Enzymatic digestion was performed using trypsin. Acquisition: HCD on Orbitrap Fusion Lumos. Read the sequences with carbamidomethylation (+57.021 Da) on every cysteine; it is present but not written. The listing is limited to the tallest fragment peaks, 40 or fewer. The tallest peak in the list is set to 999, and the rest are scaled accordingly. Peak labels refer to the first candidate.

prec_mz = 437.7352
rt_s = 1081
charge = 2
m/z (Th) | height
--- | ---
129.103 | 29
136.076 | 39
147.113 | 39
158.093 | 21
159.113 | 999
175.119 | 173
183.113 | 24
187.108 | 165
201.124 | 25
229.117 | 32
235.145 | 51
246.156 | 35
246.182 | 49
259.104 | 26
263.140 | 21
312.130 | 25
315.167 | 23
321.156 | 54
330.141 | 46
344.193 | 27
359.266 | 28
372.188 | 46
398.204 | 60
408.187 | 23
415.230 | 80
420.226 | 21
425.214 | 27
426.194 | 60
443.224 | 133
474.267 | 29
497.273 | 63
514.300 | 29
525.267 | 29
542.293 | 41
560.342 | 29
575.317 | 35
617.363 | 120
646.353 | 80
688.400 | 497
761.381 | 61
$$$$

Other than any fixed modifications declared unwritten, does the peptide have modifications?
Yes, the peptide bears deamidation on N2.

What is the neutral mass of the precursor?
Evaluating 2 × (m/z − 1.00728) gives 873.456 Da.

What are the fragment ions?
175.119 [y1+ +R], 246.156 [y2+ +A], 474.267 [y4+ +VE], 575.317 [y5+ +T], 646.353 [y6+ +A], 761.381 [y7+ +N[Deamidated]], 229.117 [b2+ +LN[Deamidated]], 158.093 [y1-NH3+], 315.167 [y6-NH3++], 372.188 [y7-H2O++], 201.124 [a2+]

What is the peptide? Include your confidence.
LN[Deamidated]ATVEAR
P(correct): 0.99
Alternatives: nothing close

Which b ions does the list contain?
b2.

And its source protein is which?
Glyceraldehyde-3-phosphate dehydrogenase (Moth_0262, Q2RLU2), residues 54 to 61 (shared; other genes: 1).